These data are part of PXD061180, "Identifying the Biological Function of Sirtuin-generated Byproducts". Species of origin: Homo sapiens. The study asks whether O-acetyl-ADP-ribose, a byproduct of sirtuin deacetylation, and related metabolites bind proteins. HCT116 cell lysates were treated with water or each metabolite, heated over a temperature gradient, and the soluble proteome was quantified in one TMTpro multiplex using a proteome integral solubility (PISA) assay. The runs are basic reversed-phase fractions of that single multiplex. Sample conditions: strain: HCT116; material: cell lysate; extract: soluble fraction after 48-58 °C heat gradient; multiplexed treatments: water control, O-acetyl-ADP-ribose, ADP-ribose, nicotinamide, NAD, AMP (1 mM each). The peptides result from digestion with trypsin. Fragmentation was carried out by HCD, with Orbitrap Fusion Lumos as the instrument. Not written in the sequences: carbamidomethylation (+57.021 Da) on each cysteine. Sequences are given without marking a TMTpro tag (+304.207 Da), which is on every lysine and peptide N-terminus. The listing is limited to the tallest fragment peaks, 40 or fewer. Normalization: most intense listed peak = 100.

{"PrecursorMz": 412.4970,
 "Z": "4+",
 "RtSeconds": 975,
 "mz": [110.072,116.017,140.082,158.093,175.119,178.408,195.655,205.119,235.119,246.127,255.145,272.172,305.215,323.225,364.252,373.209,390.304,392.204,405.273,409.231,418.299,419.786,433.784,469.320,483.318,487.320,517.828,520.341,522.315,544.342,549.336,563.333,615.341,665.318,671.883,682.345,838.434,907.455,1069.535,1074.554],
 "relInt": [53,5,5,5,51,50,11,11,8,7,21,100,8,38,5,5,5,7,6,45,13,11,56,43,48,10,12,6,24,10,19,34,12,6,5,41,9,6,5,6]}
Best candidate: LDKCLPHR (confidence 90%); alternatively LDKCLHPR (confidence 10%)
PTMs: only the fixed ones
Formula: C60[13C]14H125N17[15N]4O18S
Theoretical neutral mass: 1645.9583 Da
Mass error: +0.3 ppm
Intensity explained: 45%
Bond coverage: 5 of 7
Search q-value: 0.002
Protein match: Lariat debranching enzyme (DBR1, Q9UK59)
Location: 254-261
Measured neutral mass: 1645.959 Da
Marked peaks, assuming the first:
* 110.072 = Imm-H
* 175.119 = y1
* 483.318 = b3²⁺
* 409.231 = y3
* 682.345 = y5
* 563.333 = b4²⁺
* 522.315 = y4
* 418.299 = b1
* 615.341 = y7²⁺
* 205.119 = y3²⁺
* 235.119 = int. PH
* 305.215 = intact tag
* 392.204 = y3-NH3
* 665.318 = y5-NH3
* 390.304 = a1
* 158.093 = y1-NH3